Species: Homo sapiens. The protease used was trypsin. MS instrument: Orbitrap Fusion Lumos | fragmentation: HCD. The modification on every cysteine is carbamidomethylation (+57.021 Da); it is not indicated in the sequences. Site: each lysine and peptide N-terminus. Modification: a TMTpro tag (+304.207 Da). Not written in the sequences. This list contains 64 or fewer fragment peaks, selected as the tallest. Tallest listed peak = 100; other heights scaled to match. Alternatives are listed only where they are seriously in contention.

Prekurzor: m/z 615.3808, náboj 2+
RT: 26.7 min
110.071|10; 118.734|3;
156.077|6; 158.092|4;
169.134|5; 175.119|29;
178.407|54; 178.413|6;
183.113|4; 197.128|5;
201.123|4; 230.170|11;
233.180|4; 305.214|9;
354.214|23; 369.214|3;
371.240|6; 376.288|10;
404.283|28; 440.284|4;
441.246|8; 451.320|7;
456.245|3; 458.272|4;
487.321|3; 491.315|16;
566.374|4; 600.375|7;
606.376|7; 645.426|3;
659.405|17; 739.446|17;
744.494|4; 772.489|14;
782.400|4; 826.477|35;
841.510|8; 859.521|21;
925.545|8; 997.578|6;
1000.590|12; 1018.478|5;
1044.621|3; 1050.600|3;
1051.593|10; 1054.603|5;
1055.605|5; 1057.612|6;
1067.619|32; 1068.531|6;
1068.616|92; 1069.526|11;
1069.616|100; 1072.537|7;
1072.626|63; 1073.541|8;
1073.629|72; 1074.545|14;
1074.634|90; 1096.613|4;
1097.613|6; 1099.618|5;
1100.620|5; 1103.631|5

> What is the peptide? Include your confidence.
VSPALSPVR (very high)

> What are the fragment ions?
  158.092 y1-NH3
  175.119 y1
  305.214 cleaved tag
  354.214 y3-NH3
  369.214 internal SPAL
  371.240 y3
  376.288 a1
  404.283 b1
  441.246 y4-NH3
  458.272 y4
  491.315 b2
  606.376 p-H2O 2+
  659.405 b4
  739.446 y7
  744.494 a5
  772.489 b5
  826.477 y8
  841.510 b6-H2O
  859.521 b6

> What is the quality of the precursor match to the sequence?
Calc. m/z 615.3805, error +0.5 ppm.

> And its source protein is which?
Espin (ESPN, B1AK53), residues 695 to 703.

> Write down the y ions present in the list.
y1, y3, y4, y7 and y8.

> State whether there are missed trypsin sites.
Zero missed sites.